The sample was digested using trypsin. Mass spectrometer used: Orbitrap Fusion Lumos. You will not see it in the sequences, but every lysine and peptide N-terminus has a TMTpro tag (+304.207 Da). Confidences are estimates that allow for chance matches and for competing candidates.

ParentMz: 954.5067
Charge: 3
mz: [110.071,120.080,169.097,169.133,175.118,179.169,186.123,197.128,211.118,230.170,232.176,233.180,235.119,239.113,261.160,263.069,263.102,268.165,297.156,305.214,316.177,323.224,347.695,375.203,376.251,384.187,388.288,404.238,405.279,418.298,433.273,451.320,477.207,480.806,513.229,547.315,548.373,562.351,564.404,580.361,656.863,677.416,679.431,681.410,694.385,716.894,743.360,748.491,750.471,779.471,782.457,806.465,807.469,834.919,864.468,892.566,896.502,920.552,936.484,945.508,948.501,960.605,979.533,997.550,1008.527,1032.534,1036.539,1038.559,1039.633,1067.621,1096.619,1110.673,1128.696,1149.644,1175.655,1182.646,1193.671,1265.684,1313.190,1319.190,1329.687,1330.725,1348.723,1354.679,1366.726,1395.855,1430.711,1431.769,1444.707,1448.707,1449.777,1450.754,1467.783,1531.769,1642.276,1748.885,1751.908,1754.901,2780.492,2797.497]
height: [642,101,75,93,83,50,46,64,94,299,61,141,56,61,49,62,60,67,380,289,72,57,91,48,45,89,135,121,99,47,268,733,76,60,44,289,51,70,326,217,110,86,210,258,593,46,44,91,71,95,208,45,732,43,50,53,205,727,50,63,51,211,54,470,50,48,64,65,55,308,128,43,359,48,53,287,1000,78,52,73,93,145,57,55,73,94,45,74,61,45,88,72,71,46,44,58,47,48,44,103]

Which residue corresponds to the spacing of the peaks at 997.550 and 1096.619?
Gap of 99.069 observed, consistent with residue mass 99.068 for valine (V).

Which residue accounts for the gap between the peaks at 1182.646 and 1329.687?
The observed gap, 147.041, agrees with the residue mass of methionine (M) with oxidation, 147.035.

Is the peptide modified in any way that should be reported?
Yes. Modification(s): oxidation on M8.

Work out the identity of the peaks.
ion	m/z
y1 +K	451.32
y2 +E	580.36
y3 +T	681.41
y4 +T	782.46
y5 +N	896.50
y6 +T	997.55
y7 +V	1096.62
y8 +P	1193.67
y9 +H	1330.73
y10 +T	1431.77
b1 +Q	433.27
b2 +N	547.32
b3 +F	694.39
b4 +L	807.47
b5 +L	920.55
b6 +F	1067.62
b7 +D	1182.65
b8 +M(ox)	1329.69
b10 +TT	1531.77
b11 2+ +H	834.92
y2-H2O	562.35
y6-H2O	979.53
y8-H2O	1175.66
y9-H2O 2+	656.86
b8-CH4SO	1265.68
b9-CH4SO	1366.73
b10-CH4SO	1467.78
a1	405.28
a4	779.47
parent-H2O 3+	948.50
internal PV-CO	169.13
internal PV	197.13
internal TH-CO	211.12
internal HP	235.12
internal TH	239.11
internal FL	261.16
internal DM(ox)	263.07
internal FD	263.10
internal NFL	375.20
immonium H	110.07
immonium F	120.08
tag ion	305.21

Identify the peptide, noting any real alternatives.
QNFLLFDM(ox)TTHPVTNTTEK, 99%

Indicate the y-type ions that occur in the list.
y1, y2, y3, y4, y5, y6, y7, y8, y9 and y10.